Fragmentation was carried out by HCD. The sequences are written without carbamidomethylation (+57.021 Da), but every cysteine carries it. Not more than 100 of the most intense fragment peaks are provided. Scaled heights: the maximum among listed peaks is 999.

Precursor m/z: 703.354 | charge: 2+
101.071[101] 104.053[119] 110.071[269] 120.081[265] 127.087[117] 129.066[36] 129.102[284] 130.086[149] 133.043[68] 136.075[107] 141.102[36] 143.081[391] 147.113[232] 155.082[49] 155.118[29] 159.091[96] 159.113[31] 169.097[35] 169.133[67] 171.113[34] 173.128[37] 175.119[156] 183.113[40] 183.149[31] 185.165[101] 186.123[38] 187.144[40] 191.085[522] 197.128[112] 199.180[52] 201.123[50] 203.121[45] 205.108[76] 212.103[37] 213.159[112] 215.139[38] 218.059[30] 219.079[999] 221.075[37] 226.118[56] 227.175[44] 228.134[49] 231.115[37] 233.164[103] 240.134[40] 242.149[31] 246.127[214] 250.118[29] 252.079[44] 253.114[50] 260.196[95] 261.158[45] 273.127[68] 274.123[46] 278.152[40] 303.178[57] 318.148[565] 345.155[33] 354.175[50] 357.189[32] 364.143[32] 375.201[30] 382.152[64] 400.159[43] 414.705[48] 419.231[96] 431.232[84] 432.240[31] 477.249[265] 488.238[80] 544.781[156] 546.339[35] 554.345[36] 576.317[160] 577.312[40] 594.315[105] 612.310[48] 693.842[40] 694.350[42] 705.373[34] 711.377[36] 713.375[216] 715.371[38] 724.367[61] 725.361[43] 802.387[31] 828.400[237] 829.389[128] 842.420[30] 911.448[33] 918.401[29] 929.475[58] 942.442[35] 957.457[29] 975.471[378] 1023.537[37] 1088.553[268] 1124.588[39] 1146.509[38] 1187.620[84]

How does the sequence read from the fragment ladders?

Precursor (2+) at m/z 703.354: neutral mass 1404.693 Da.

From a start of water plus a proton (19.018), the y ions read from the C-terminal end:
y1 147.113: +128.095 = K
y2 260.196: +113.083 = L/I
y4 477.249: +217.053 = a mass that would fit C(+57.02) + G
y5 576.317: +99.068 = V
y6 713.375: +137.058 = H
y7 828.400: +115.025 = D
y8 975.471: +147.071 = F
y9 1088.553: +113.082 = L/I
y10 1187.620: +99.067 = V
What is left from the last y ion to MH+: 218.08 = a mass that would fit A + M(+15.99), or M + S

b series, read from the N-terminus, starting from a proton (1.007):
b2 219.079: +218.072 = a mass that would fit A + M(+15.99), or M + S
b3 318.148: +99.069 = V
b4 431.232: +113.084 = L/I
b? 1146.509: +715.277 = a gap, left open
From the last b ion to the whole peptide (MH+ - H2O): 241.18 = a mass that would fit K + L/I

Reading, N- to C-terminus: (218.072 Da)VLFDHV(217.053 Da)LK (unresolved stretches are given as masses). Any L could be I.

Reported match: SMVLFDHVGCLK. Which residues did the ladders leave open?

SM accounts for the 218.072 gap (calc. 218.073).
GC(+57.02) accounts for the 217.053 gap (calc. 217.052).
Peptide mass: 1404.689 Da (calculated).

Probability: 99%
Assigned peaks:
219.08,b2
318.15,b3
191.09,a2
975.47,y8
129.10,y1-18
110.07,imm(H)
1088.55,y9
120.08,imm(F)
477.25,y4
828.40,y7
147.11,y1
713.38,y6
246.13,internal CL-28
576.32,y5
544.78,y9(2+)
130.09,y1-17
104.05,imm(M)
213.16,internal VL
594.32,y10(2+)
233.16,internal LF-28
185.17,internal VL-28
260.20,y2
1187.62,y10
431.23,b4
488.24,y8(2+)
133.04,imm(C(cam))
414.71,y7(2+)
274.12,internal CL
261.16,internal LF
203.12,internal MV-28
400.16,internal FDH
694.35,p-18(2+)
1146.51,b10
231.12,internal MV
911.45,b8-18
357.19,y6(2+)
218.06,internal GC
957.46,y8-18